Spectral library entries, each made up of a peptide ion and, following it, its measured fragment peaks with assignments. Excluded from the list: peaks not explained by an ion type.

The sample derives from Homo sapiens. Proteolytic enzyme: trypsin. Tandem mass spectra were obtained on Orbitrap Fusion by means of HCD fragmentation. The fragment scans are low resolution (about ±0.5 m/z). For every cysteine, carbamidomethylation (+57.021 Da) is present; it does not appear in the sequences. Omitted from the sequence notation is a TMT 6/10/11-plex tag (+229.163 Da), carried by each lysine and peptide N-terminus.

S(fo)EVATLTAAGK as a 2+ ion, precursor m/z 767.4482
317.26 13 a1
345.28 24 b1
359.30 13 y1-NH3
376.33 53 y1
433.38 56 y2
446.36 37 a2
474.35 99 b2
504.44 46 y3
545.39 43 a3
573.38 70 b3
574.36 11 b3+i
575.43 57 y4
616.48 19 a4
644.41 69 b4
676.52 76 y5
717.47 15 a5
727.46 27 b5-H2O
745.49 100 b5
758.47 40 parent-H2O(2+)
789.58 38 y6
840.55 27 b6-H2O
858.55 41 b6
890.59 47 y7
941.55 19 b7-H2O
959.61 37 b7
961.70 54 y8
1012.65 26 b8-H2O
1030.66 23 b8
1060.75 23 y9
1101.72 25 b9
1158.70 11 b10
Posterior probability: 90%

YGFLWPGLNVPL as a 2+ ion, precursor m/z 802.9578
159.10 11 Imm-W
229.15 80 y2
365.30 4 a1
393.13 5 b1
450.46 7 b2
569.46 7 a3
597.32 34 b3
598.41 5 b3+i
682.44 11 a4
709.49 4 y7
710.48 100 b4
711.53 17 b4+i
868.53 12 a5
896.63 91 b5
897.65 16 b5+i
1050.65 20 b7
1135.73 4 a8
1163.76 5 b8
1277.84 22 b9
Posterior probability: 99%

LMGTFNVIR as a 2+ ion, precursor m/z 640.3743
120.19 27 Imm-F
158.15 12 y1-NH3
175.16 76 y1
271.23 16 y2-NH3
315.33 40 a1
343.40 49 b1
474.35 26 b2
531.45 16 b3
631.54 17 parent-H2O(2+)
632.44 40 b4
761.55 11 b5-H2O
779.52 39 b5
788.54 11 y7-H2O
806.51 32 y7
893.53 100 b6
894.50 16 b6+i
937.57 68 y8
938.58 14 y8+i
964.65 14 a7
992.59 42 b7
1105.72 23 b8
Posterior probability: 99%

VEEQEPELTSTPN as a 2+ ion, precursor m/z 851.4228
213.08 13 y2-NH3
230.12 100 y2
301.30 5 a1
313.20 2 y3-H2O
329.30 10 b1
331.19 9 y3
430.30 3 a2
441.32 4 b2-NH3
458.31 14 b2
559.39 3 a3
587.42 15 b3
687.48 6 a4
715.46 31 b4
716.41 3 b4+i
816.51 19 a5
826.47 3 b5-H2O
827.56 3 b5-NH3
844.49 92 b5
845.47 13 b5+i
941.54 4 b6
1042.65 8 a7
1052.65 3 b7-H2O
1070.58 49 b7
1071.59 8 b7+i
1155.67 4 a8
1183.68 14 b8
1184.79 4 b8+i
1266.78 4 b9-H2O
1284.78 6 b9
1353.82 5 b10-H2O
1371.81 2 b10
1454.86 4 b11-H2O
Posterior probability: 99%